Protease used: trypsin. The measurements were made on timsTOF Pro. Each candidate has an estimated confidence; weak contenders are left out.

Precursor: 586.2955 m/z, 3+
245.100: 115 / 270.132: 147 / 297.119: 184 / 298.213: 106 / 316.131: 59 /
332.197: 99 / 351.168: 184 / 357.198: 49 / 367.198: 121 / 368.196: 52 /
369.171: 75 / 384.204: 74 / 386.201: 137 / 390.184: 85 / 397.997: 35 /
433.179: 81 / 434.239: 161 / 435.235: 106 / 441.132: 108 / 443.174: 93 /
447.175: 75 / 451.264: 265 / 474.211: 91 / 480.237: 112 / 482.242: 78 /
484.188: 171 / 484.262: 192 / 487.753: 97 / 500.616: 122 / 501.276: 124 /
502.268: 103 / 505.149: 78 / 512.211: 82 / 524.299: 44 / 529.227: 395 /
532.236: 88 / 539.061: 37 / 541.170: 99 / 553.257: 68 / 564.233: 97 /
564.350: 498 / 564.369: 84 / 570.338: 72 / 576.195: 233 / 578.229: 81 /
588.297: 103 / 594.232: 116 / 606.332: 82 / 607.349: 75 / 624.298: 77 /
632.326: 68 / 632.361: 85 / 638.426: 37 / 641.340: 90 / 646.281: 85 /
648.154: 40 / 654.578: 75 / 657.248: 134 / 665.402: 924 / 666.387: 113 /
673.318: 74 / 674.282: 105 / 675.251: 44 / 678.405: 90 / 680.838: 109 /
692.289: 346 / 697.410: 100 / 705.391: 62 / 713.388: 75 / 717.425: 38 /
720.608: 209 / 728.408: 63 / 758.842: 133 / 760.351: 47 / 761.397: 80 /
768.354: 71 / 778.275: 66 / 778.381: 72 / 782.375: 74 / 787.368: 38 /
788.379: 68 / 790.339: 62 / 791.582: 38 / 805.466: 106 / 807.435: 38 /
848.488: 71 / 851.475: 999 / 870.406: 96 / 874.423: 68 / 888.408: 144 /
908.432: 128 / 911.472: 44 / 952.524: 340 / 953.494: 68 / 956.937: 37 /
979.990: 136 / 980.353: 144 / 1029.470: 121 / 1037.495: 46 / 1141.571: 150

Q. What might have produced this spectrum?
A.
#1 QDAVDYLTWTLLYR: 90%

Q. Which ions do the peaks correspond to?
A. y3 = 451.264, y4 = 564.350, y5 = 665.402, y6 = 851.475, y7 = 952.524, b5 = 529.227, b6 = 692.289, y3-NH3 = 434.239, y8-H2O^2 = 524.299, y9-NH3^2 = 606.332, b3-H2O = 297.119, b6-H2O = 674.282, b6-NH3 = 675.251, b7-H2O = 787.368, b8-H2O = 888.408, int LTWT = 502.268